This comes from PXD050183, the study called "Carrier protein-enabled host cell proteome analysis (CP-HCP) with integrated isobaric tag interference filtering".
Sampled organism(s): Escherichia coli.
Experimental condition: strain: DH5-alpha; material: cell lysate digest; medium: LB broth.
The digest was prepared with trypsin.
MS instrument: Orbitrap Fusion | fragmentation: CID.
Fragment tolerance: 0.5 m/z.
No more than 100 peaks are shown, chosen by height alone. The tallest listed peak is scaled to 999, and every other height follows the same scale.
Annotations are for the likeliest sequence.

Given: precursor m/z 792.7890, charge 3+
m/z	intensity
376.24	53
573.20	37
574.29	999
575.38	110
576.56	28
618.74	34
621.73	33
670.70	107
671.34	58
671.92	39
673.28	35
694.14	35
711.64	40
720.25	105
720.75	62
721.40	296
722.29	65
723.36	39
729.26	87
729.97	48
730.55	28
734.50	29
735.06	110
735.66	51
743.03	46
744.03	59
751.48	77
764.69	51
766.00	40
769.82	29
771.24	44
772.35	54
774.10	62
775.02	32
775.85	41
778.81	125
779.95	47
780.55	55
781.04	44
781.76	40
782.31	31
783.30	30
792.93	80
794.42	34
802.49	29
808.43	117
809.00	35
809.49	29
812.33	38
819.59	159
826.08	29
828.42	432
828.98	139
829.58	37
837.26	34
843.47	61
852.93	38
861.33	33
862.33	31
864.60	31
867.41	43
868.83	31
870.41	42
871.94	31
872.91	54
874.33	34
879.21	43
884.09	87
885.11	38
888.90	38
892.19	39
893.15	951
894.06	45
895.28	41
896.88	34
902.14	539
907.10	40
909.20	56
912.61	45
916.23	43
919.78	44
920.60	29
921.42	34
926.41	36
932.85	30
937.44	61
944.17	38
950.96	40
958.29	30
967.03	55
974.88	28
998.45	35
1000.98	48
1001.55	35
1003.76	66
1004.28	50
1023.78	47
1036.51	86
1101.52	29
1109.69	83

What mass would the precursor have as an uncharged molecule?
Evaluating 3 × (m/z − 1.00728) gives 2375.345 Da.

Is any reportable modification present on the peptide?
Yes, this peptide has a TMT 6/10/11-plex tag on K2 and a TMT 6/10/11-plex tag on K17.

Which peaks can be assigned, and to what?
  574.29 y3+
  893.15 b14-H2O++
  902.14 b14++
  828.42 b13++
  721.40 y4+
  819.59 b13-H2O++
  808.43 y5+
  575.38 y3+ isotope
  670.70 b10++
  720.25 b11++
  1036.51 y7+
  722.29 y4+ isotope
  937.44 y6+
  376.24 y1+

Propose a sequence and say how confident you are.
VK[+229.1629]DDLQELAVVESFPTK[+229.1629]
Confidence in the match: near certain
Could also be: none

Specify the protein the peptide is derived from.
Translation initiation factor IF-3 (infC, P0A709), residues 148 to 164.